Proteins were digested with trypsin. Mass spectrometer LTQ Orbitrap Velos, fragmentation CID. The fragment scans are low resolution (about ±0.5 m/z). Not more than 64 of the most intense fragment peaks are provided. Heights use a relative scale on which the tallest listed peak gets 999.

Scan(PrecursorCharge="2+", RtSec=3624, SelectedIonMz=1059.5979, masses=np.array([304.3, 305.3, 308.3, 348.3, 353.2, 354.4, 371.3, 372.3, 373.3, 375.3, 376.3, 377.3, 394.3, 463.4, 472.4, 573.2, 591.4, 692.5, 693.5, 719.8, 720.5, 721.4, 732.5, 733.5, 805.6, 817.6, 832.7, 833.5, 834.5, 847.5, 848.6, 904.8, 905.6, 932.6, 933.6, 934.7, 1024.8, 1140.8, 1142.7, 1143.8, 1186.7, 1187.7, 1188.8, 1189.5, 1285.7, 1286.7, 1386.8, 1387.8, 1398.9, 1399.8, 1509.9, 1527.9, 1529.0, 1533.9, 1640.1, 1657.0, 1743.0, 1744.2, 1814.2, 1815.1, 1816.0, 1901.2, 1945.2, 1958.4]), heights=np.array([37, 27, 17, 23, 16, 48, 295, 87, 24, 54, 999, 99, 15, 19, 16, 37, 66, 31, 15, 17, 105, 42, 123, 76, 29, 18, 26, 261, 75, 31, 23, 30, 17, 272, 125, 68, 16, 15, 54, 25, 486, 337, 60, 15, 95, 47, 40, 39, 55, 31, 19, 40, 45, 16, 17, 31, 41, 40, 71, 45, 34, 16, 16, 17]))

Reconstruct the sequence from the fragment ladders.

Neutral mass 2117.181 Da (precursor m/z 1059.5979, 2+).

y ions read from the C-terminal end; the starting point is water plus a proton (19.018):
y? 371.3: +352.3 = an unresolved gap
y? 472.4: +101.1 = T
y? 732.5: +260.1 = possibly E + M, or F + L/I, or L/I + M(+15.99), or P + Y (order not shown)
y? 847.5: +115.0 = D
y? 1186.7: +339.2 = an unresolved gap
y? 1285.7: +99.0 = V
y? 1398.9: +113.2 = L/I
y? 1527.9: +129.0 = E
y? 1743.0: +215.1 = possibly N + T, or Q + S (order not shown)
From the end of the y ladder to the whole peptide (MH+): 375.2 = A with the terminal +304.21

We read the b series from the N-terminus, starting from a proton (1.007):
b1 376.3: +375.3 = A with the terminal +304.21
b2 463.4: +87.1 = S
b3 591.4: +128.0 = Q
b4 720.5: +129.1 = E
b5 833.5: +113.0 = L/I
b6 932.6: +99.1 = V
b8 1142.7: +210.1 = possibly L/I + P (order not shown)
b10 1386.8: +244.1 = possibly D + E, or F + P, or L/I + M, or M(+15.99) + P (order not shown)
b11 1533.9: +147.1 = F

From b 1142.7, y 847.5 and the neutral mass: 129.0 = E
From b 1533.9, y 472.4 and the neutral mass: 112.9 = L/I

Combined: [iTRAQ8plex]-ASQELV<gap 210.1>EDFLT<gap 352.3>. These steps give only the mass of each gap. L stands for leucine or isoleucine, which have the same mass.

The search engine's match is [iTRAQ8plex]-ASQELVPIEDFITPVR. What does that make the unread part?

210.1 = PI (calculated 210.137)
352.3 = PVR (calculated 352.222)
Calculated mass 2117.168 Da; observed 2117.181 Da.

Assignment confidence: 0.90
Annotation: y3 +PVR 371.3, y4 +T 472.4, y6 +FI 732.5, y7 +D 847.5, y10 +PIE 1186.7, y11 +V 1285.7, y12 +L 1398.9, y13 +E 1527.9, y15 +SQ 1743.0, b1 +[iTRAQ8plex]-A 376.3, b2 +S 463.4, b3 +Q 591.4, b4 +E 720.5, b5 +L 833.5, b6 +V 932.6, b8 +PI 1142.7, b10 +ED 1386.8, b11 +F 1533.9, y3-H2O 353.2, y3-NH3 354.4, b3-H2O 573.2, a1 348.3, a4 692.5, a5 805.6, y3 isotope 372.3, b1 isotope 377.3, b4 isotope 721.4, y6 isotope 733.5, b5 isotope 834.5, b6 isotope 933.6, b8 isotope 1143.8, y10 isotope 1187.7, y11 isotope 1286.7, b10 isotope 1387.8, y12 isotope 1399.8, y13 isotope 1529.0, y15 isotope 1744.2